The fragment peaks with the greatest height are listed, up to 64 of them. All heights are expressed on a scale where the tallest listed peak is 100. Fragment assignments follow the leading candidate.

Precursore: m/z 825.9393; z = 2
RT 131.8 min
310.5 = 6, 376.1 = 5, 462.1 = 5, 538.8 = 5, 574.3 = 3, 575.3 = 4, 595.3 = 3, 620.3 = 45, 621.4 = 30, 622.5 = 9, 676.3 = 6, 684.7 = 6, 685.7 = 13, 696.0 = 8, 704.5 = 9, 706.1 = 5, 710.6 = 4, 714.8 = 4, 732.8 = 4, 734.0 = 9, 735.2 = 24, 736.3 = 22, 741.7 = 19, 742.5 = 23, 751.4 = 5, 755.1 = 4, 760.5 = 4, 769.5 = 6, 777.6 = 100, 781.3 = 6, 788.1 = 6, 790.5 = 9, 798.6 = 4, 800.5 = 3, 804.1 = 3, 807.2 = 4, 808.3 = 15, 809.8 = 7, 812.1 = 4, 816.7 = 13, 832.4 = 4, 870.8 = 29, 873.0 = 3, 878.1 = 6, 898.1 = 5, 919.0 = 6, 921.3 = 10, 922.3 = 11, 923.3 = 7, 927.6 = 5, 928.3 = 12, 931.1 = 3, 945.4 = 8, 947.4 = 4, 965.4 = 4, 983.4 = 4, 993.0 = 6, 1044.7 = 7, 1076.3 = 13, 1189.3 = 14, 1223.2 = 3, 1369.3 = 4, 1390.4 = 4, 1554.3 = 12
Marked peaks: y4+ at 462.1 | y6+ at 706.1 | y8+ at 947.4 | b5+ at 832.4 | b6+ at 945.4 | b7+ at 1076.3 | b10+ at 1390.4 | b6-NH3+ at 928.3 | a4+ at 676.3 | a5+ at 804.1 | b8+ or y10-H2O+ at 1189.3 | parent-H2O++ at 816.7
Putative peptide: (+229.16)-VDFLQLMINSQN
Est. probability: 85%
Close rivals: other, probability 15%
Formula: C70[13C]4H120N17[15N]O22S; Mass error: -0.6 ppm; Matched intensity: 14%; Taxon: Mus musculus; Order not fixed by the main ion series: V1-L4, N9-S10, Q11-N12

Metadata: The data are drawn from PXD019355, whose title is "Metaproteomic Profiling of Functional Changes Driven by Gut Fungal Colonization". Species: Mus musculus. Proteins were proteolysed with trypsin. MS/MS on Orbitrap Fusion Lumos, fragmentation by CID. The fragment scans are low resolution (about ±0.5 m/z).